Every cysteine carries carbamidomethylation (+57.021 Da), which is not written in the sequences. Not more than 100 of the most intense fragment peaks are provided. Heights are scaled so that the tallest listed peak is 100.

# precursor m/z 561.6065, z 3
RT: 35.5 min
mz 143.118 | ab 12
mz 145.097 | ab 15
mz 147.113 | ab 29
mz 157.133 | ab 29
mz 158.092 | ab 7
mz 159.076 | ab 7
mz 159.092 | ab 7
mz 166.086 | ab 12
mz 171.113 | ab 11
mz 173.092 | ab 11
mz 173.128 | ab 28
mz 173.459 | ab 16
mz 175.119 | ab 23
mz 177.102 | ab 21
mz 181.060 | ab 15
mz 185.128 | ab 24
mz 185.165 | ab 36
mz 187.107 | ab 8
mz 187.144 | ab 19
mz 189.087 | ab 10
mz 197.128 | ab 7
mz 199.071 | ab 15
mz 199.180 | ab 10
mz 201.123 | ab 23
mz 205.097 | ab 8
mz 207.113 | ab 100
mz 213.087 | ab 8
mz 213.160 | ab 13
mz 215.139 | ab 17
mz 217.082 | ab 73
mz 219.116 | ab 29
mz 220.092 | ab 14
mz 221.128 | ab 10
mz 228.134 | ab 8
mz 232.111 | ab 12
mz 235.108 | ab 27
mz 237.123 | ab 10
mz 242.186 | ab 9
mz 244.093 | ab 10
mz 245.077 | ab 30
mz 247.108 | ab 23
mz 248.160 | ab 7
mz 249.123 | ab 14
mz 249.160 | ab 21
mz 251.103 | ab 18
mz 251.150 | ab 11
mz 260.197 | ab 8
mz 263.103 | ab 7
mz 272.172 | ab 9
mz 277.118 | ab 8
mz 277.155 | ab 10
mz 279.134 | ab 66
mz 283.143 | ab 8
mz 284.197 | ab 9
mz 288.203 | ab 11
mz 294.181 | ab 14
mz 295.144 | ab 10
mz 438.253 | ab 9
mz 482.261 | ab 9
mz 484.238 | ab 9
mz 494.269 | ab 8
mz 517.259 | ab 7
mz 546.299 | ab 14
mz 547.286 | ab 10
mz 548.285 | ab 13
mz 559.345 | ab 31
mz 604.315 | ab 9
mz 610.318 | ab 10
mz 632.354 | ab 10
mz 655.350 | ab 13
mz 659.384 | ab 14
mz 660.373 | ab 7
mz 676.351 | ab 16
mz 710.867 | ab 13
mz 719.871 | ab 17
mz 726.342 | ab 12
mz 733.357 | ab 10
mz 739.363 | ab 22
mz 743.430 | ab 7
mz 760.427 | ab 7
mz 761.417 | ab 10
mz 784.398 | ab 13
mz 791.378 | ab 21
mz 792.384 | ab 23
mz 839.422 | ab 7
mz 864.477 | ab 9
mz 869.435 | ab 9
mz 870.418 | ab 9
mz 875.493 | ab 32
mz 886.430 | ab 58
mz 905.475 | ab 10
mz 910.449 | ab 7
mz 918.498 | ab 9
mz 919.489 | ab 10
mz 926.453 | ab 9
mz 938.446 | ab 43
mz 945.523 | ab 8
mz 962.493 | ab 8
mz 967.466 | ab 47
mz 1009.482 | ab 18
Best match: DEETLKPHEYFFK (prob. 99%)
Modifications: none; Monoisotopic mass: 1681.7988 Da; Share of listed intensity explained: 19%; Bond coverage: 11 of 12; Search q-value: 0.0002; Measured neutral mass: 1681.798 Da
Peak identities: 147.113 y1; 217.082 a2; 221.128 y3(2+); 245.077 b2; 277.155 y2-NH3; 294.181 y2; 484.238 y7(2+); 548.285 y8(2+); 604.315 y4; 655.350 y10(2+); 710.867 y11-H2O(2+); 719.871 y11(2+); 733.357 y5; 784.398 y12(2+); 870.418 y6; 967.466 y7
Probably mixed in: GFGTTLGNSLR, charge 2, m/z 561.80; its peaks: 175.119 y1; 205.097 b2; 288.203 y2; 546.299 y5; 659.384 y6; 760.427 y7; 918.498 y9

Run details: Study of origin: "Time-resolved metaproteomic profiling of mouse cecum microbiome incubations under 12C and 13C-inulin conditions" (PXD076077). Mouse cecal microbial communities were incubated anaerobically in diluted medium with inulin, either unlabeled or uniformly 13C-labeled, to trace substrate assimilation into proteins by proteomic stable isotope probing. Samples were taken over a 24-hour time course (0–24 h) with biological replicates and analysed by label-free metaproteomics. For digestion, trypsin was used. Instrument: Orbitrap Fusion; fragmentation: HCD.